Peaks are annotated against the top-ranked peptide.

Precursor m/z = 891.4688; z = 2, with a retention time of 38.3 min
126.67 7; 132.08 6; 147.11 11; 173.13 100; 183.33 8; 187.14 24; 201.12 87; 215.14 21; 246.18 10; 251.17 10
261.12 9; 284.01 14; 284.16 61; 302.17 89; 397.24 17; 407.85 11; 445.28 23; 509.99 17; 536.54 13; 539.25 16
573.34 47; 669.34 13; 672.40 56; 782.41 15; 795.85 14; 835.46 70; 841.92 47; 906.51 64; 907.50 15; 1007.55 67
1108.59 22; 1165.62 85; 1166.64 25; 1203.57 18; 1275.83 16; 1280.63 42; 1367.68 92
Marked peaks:
* 147.11 = y1
* 246.18 = y2
* 445.28 = y4
* 573.34 = y5
* 672.40 = y6
* 835.46 = y7
* 906.51 = y8
* 1007.55 = y9
* 1108.59 = y10
* 1165.62 = y11
* 1280.63 = y12
* 1367.68 = y13
* 201.12 = b2
* 302.17 = b3
* 782.41 = y15-H2O²⁺
* 284.16 = b3-H2O
* 397.24 = b4-H2O
* 173.13 = a2
* 187.14 = internal-TL-CO
* 215.14 = internal-TL
Best candidate: TVTLSDGTTAYVQQAVK
How sure: 0.99
Could also be: none found
Modified residues: none
Monoisotopic mass: 1780.9207 Da
Share of listed intensity explained: 79%
Backbone bonds with an ion: 14 of 16
Protein's organism: Homo sapiens
Residues the ladder does not order: T1-V2, Q14-A15

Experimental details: The biological source of the sample is Homo sapiens. Method used for fragmentation: HCD.